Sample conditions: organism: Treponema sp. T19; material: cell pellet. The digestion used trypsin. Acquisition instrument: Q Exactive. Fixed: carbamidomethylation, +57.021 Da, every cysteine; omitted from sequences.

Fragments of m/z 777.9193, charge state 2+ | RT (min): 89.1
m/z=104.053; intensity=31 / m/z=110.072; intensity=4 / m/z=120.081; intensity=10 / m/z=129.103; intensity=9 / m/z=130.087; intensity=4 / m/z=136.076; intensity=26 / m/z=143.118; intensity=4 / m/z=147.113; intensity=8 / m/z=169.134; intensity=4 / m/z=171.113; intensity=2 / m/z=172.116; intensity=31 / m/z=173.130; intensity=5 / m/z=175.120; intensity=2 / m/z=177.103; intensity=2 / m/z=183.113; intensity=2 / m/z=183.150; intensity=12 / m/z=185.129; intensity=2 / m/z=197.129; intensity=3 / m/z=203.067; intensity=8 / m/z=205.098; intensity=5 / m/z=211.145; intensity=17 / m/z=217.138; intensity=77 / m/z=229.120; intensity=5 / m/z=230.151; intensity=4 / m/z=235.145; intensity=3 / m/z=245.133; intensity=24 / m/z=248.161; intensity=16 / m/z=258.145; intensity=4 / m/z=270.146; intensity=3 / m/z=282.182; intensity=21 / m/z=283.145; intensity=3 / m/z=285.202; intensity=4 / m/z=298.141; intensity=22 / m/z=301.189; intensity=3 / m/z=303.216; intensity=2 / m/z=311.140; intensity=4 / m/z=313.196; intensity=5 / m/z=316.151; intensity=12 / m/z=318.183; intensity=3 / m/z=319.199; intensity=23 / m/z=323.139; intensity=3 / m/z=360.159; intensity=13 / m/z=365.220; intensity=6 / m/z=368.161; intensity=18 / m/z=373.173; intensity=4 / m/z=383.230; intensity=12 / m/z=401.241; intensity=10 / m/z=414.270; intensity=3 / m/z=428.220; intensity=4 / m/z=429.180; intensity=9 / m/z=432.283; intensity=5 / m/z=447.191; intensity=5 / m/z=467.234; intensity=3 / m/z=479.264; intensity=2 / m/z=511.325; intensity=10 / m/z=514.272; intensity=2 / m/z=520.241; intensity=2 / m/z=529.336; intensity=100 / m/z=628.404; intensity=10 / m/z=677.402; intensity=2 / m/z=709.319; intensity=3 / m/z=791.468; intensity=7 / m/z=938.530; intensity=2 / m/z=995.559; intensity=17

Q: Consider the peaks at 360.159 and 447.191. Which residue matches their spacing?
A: Subtraction gives 87.032, which matches the residue mass of serine (S) (87.032).

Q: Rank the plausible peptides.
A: MLDSLGFYVPLATK
Match confidence: 99%

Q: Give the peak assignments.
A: 104.053 immonium M | 120.081 immonium F | 129.103 y1-H2O | 130.087 y1-NH3 | 136.076 immonium Y | 143.118 internal-LG-CO | 147.113 y1 | 169.134 internal-VP-CO | 171.113 internal-LG | 177.103 internal-GF-CO | 183.150 internal-PL-CO | 185.129 internal-LA | 197.129 internal-VP | 203.067 internal-DS | 205.098 internal-GF | 211.145 internal-PL | 217.138 a2 | 229.120 internal-LD | 230.151 y2-H2O | 245.133 b2 | 248.161 y2 | 258.145 internal-SLG | 282.182 internal-PLA | 283.145 internal-FY-CO | 298.141 internal-LDS-H2O | 301.189 y3-H2O | 311.140 internal-FY | 316.151 internal-LDS | 318.183 internal-LGF | 319.199 y3 | 360.159 b3 | 368.161 internal-GFY | 373.173 internal-DSLG | 383.230 internal-PLAT | 414.270 y4-H2O | 429.180 b4-H2O | 432.283 y4 | 447.191 b4 | 511.325 y5-H2O | 529.336 y5 | 628.404 y6 | 791.468 y7 | 938.530 y8 | 995.559 y9

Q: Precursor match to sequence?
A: Calculation gives m/z 777.9155, hence an error of +4.9 ppm.

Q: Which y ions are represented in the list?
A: y1, y2, y3, y4, y5, y6, y7, y8 and y9.